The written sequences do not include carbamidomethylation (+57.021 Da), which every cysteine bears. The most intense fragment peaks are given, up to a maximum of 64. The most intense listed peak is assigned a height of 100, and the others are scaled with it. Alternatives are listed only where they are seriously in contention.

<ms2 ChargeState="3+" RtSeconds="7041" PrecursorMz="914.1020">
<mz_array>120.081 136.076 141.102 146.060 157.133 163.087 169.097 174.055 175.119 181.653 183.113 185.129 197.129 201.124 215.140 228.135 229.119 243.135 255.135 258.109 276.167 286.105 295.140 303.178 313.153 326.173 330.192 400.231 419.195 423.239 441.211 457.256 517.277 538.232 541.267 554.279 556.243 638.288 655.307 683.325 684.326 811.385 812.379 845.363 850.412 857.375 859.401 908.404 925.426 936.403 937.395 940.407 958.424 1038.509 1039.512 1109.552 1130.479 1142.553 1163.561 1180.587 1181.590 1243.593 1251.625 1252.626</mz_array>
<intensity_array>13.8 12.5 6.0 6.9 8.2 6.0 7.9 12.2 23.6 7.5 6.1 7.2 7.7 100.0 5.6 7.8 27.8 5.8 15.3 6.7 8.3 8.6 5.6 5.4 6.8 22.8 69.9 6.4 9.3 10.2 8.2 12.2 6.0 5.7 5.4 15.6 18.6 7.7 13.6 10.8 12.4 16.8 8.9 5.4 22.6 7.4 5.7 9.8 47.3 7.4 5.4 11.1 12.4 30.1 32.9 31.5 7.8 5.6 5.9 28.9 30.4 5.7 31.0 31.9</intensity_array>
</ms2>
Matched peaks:
y1+ 175.12
y2+ 276.17
y3+ 423.24
y4+ 554.28
y5+ 683.33
y6+ 811.39
y7+ 925.43
y8+ 1038.51
y9+ 1109.55
y10+ 1180.59
y11+ 1251.63
b2+ 229.12
b3+ 419.20
b7+ 859.40
y7-NH3+ 908.40
y10-NH3+ 1163.56
a2+ 201.12
internal-IA-CO 157.13
internal-IA 185.13
internal-TI-H2O 197.13
internal-TI 215.14
internal-IN 228.14
internal-QE 258.11
internal-PSQ-H2O 295.14
internal-PSQ 313.15
internal-PSQQ 441.21
internal-PSQQD 556.24
internal-PSQQDV 655.31
Imm-F 120.08
y8+ isotope 1039.51
y10+ isotope 1181.59
y11+ isotope 1252.63
Peptide: DIW[+3.9949]PSQQDVSDTIAAAINQEMFTR (0.90)
Modifications: oxidation to kynurenine on W3 | Chemical formula: C117H182N32O42S | Theoretical neutral mass: 2739.2810 Da | Explained intensity: 64% | Cleavages seen: 14 of 23 | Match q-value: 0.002 | Protein match: Aconitate hydratase A (acn, O53166) | Location: 630-653 | Observed mass: 2739.284 Da

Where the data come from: The sample analysed here came from Mycobacterium tuberculosis H37Rv. Enzyme used for proteolysis: trypsin. These spectra were measured on Orbitrap Eclipse.